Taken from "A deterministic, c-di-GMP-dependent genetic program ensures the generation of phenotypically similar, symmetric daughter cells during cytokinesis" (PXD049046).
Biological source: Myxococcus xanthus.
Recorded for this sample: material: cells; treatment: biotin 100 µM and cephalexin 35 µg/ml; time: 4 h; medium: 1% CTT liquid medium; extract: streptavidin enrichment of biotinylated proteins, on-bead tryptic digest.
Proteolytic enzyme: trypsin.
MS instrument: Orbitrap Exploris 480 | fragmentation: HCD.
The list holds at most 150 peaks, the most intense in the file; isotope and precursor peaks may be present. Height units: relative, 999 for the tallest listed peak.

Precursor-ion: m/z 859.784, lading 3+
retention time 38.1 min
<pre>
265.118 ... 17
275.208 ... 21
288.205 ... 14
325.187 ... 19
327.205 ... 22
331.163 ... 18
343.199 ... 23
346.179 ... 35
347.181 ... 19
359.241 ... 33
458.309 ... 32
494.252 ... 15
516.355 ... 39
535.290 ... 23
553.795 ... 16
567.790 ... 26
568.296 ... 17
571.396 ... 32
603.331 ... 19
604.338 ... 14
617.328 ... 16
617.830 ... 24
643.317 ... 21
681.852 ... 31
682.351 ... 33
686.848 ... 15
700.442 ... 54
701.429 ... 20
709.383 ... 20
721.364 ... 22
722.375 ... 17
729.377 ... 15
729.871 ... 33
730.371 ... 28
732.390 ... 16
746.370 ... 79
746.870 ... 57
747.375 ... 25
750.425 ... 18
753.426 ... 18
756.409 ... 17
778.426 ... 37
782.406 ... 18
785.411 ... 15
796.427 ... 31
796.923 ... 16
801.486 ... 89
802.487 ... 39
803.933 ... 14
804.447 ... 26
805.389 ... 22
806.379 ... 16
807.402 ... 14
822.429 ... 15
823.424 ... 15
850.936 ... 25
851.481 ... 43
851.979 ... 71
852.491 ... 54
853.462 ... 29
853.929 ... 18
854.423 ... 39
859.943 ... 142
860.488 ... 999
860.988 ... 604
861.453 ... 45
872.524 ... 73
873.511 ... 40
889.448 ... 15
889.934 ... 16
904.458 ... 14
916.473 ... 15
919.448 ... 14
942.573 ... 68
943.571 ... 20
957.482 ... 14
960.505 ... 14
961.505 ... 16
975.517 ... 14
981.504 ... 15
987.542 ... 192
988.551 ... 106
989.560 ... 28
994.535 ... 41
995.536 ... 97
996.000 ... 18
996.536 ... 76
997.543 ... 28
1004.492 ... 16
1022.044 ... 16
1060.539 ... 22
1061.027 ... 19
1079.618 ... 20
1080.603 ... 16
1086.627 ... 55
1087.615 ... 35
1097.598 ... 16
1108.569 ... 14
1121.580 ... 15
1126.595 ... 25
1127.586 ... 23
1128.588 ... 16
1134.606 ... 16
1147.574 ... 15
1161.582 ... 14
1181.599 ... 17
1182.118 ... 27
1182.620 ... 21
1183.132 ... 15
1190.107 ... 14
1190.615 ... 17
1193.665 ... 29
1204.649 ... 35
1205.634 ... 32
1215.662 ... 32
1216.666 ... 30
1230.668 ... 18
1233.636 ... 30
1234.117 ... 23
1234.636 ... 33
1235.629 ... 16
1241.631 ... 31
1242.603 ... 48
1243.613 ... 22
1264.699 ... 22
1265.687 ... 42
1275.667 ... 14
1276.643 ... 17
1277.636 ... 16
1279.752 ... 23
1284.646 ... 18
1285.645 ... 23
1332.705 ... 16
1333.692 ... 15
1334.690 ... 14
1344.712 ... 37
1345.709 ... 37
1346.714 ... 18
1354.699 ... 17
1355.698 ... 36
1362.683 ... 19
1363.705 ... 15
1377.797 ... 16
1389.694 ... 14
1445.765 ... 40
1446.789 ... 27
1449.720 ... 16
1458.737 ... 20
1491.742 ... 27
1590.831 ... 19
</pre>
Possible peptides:
1. SKFTAPHFAFVEEVDATELVALR - confident, 99%
Mods: none
Chemical formula: C119H181N29O35
Theoretical neutral mass: 2576.3275 Da
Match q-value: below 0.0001
Peak annotations: y2 at 288.205; b3-NH3 at 346.179; y3 at 359.241; y4 at 458.309; b9^2 at 494.252; b5 at 535.290; b10^2 at 567.790; b10^2 13C at 568.296; y5 at 571.396; b11^2 at 617.328; b12^2 at 681.852; b12^2 13C at 682.351; y6 at 700.442; b13^2 at 746.370; b13^2 13C at 746.870; b13^2 13C2 at 747.375; y7 at 801.486; y7 13C at 802.487; y15-H2O^2 at 822.429; y8 at 872.524; b8 at 916.473; y9 at 987.542; y9 13C at 988.551; y9 13C2 at 989.560; y18^2 at 1022.044; b19^2 at 1060.539; y10 at 1086.627; y21^2 at 1181.599; y11 at 1215.662; y11 13C at 1216.666; b11 at 1233.636; b11 13C at 1234.636; b11 13C2 at 1235.629; a12 at 1334.690; y12 at 1344.712; y12 13C at 1345.709; y12 13C2 at 1346.714; b12 at 1362.683; b13 at 1491.742; y14 at 1590.831